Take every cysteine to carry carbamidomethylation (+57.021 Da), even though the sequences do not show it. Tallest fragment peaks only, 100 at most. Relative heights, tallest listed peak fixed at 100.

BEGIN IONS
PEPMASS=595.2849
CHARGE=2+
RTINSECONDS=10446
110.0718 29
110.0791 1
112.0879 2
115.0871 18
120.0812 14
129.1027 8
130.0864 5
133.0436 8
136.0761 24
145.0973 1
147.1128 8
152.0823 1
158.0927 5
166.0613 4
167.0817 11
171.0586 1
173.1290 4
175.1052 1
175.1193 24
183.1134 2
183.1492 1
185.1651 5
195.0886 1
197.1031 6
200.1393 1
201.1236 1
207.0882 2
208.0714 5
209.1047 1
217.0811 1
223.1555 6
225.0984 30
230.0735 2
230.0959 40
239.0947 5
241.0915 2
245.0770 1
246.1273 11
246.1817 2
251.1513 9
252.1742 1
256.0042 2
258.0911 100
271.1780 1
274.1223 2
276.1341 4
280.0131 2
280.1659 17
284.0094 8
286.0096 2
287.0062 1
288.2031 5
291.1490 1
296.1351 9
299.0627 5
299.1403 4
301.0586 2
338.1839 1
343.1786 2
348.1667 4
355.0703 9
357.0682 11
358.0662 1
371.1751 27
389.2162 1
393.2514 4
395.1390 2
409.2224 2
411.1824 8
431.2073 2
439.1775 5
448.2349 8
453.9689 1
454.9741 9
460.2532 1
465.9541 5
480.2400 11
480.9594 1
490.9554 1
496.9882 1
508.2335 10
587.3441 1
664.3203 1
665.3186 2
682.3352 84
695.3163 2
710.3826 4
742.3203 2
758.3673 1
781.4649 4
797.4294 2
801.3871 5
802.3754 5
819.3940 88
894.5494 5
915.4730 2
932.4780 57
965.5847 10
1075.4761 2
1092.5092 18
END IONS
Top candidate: PCLHSFCLR
P(correct): 99%
Other candidates: none found
Modified residues: only the fixed ones; Molecular formula: C51H80N16O13S2; Calculated monoisotopic mass: 1188.5532 Da; Error: +1.7 ppm; Share of listed intensity explained: 69%; Neutral mass: 1188.555 Da; Stretches of unproven order: S5-F6
Fragment annotation:
- imm(H), 110.0718
- imm(R-NH3), 112.0879
- imm(F), 120.0812
- imm(C(cam)), 133.0436
- y1-NH3, 158.0927
- y1, 175.1193
- internal HS-CO, 197.1031
- internal HS-H2O, 207.0882
- internal LH-CO, 223.1555
- internal HS, 225.0984
- a2, 230.0959
- internal CL-CO, 246.1273
- internal LH, 251.1513
- b2, 258.0911
- y2-NH3, 271.1780
- internal CL, 274.1223
- y2, 288.2031
- internal LHS, 338.1839
- a3, 343.1786
- b3, 371.1751
- internal SFC, 395.1390
- internal CLH, 411.1824
- y3-NH3, 431.2073
- y3, 448.2349
- a4, 480.2400
- b4, 508.2335
- y5-H2O, 664.3203
- y5, 682.3352
- y6-H2O, 801.3871
- y6, 819.3940
- y7, 932.4780
- y8-NH3, 1075.4761
- y8, 1092.5092

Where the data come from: This one is from Homo sapiens. Conditions of this sample: strain: HEK293T; material: cells; method: Q Exactive, data-dependent MS/MS. For these spectra the fragmentation method was HCD.